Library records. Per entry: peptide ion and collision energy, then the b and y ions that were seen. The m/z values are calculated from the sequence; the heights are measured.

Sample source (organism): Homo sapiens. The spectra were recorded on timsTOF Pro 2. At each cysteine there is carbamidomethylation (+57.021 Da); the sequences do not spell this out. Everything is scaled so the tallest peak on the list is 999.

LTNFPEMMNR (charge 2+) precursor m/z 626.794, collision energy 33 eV
329.1819 26 b3
420.2024 285 y3
551.2429 254 y4
680.2855 462 y5
777.3382 999 y6
924.4066 214 y7
1038.4496 325 y8
1139.4972 63 y9

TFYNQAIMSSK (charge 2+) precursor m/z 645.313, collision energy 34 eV
234.1448 373 y2
249.1234 853 b2
412.1867 500 b3
452.2173 923 y4
565.3014 373 y5
636.3385 278 y6
654.2882 661 b5
878.4400 782 y8
1041.5034 999 y9

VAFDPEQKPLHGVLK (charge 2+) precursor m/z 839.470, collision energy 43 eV
318.1812 326 b3
416.2867 368 y4
433.2082 999 b4
553.3456 419 y5
659.3035 236 b6
763.4825 251 y7
787.3621 69 b7
891.5775 218 y8
915.4570 446 b8
1019.6360 180 y9
1148.6786 200 y10
1245.7313 305 y11
1262.6528 27 b11
1360.7583 39 y12
1418.7427 233 b13

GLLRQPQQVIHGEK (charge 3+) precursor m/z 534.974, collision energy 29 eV
333.2083 999 b6^2
397.2376 783 b7^2
461.2669 311 b8^2
470.2358 384 y4
510.8011 387 b9^2
518.2827 292 y9^2
568.3566 463 b5
583.3198 280 y5
635.8726 630 b11^2
660.3625 509 y11^2
664.3833 448 b12^2
682.3882 235 y6
716.9046 423 y12^2
793.4679 265 b7
810.4468 612 y7
921.5265 305 b8
1020.5949 201 b9
1035.5582 247 y9

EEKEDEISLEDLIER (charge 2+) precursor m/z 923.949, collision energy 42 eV
516.2300 552 b4
774.3992 833 y6
974.5153 999 y8
1087.5994 210 y9
1216.6420 579 y10
1317.5692 692 b11

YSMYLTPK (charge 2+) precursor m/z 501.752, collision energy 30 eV
244.1656 803 y2
345.2133 817 y3
382.1431 506 b3
458.2973 891 y4
621.3607 702 y5
658.2905 479 b5
752.4011 999 y6
839.4332 648 y7